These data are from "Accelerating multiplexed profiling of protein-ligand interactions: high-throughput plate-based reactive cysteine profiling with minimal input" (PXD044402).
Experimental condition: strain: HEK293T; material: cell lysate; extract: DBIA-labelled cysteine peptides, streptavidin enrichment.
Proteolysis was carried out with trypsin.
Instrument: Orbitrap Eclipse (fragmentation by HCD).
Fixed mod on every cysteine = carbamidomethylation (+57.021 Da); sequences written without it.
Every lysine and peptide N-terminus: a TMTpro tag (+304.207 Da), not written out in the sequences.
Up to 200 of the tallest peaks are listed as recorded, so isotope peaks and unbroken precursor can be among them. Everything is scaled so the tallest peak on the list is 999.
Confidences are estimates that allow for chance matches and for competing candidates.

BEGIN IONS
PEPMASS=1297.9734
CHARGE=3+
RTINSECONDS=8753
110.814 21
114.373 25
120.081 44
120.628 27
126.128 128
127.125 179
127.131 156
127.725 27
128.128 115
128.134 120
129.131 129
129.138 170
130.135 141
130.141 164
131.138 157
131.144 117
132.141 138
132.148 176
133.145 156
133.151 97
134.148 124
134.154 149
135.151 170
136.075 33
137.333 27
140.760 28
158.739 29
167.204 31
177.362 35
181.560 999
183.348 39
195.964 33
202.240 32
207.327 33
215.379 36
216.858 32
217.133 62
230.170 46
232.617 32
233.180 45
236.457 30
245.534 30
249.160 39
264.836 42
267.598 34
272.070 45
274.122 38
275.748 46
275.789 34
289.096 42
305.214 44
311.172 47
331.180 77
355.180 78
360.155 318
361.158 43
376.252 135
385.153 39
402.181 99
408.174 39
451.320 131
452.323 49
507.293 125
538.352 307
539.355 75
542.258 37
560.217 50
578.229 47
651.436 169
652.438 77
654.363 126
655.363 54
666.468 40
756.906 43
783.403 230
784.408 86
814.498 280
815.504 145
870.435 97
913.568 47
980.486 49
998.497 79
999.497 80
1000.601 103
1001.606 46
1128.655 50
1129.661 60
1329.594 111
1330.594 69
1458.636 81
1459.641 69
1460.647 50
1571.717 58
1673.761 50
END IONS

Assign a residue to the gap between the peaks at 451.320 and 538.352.
A residue mass of 87.032, that of serine (S), matches the observed gap of 87.032.

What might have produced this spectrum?
AMFESQSEDELTPFDMSIQCIQSVYISK - 99%

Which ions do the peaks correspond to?
m/z 451.320: y1
m/z 538.352: y2
m/z 651.436: y3
m/z 814.498: y4
m/z 913.568: y5
m/z 1000.601: y6
m/z 1128.655: y7
m/z 376.252: b1
m/z 507.293: b2
m/z 654.363: b3
m/z 783.403: b4
m/z 870.435: b5
m/z 998.497: b6
m/z 1329.594: b9
m/z 1458.636: b10
m/z 1571.717: b11
m/z 756.906: y10-NH3^2+
m/z 980.486: b6-H2O
m/z 274.122: internal CI
m/z 289.096: internal QC
m/z 360.155: internal PFD
m/z 402.181: internal IQC
m/z 578.229: internal PFDMS
m/z 120.081: Imm-F
m/z 136.075: Imm-Y
m/z 305.214: whole tag
m/z 126.128: reporter
m/z 127.125: reporter
m/z 127.131: reporter
m/z 128.128: reporter
m/z 128.134: reporter
m/z 129.131: reporter
m/z 129.138: reporter
m/z 130.135: reporter
m/z 130.141: reporter
m/z 131.138: reporter
m/z 131.144: reporter
m/z 132.141: reporter
m/z 132.148: reporter
m/z 133.145: reporter
m/z 133.151: reporter
m/z 134.148: reporter
m/z 134.154: reporter
m/z 135.151: reporter
m/z 361.158: internal PFD isotope
m/z 452.323: y1 isotope
m/z 539.355: y2 isotope
m/z 652.438: y3 isotope
m/z 655.363: b3 isotope
m/z 784.408: b4 isotope
m/z 815.504: y4 isotope
m/z 999.497: b6 isotope
m/z 1001.606: y6 isotope
m/z 1129.661: y7 isotope
m/z 1330.594: b9 isotope
m/z 1459.641: b10 isotope
m/z 1460.647: b10 2nd isotope

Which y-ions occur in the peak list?
y1, y2, y3, y4, y5, y6 and y7.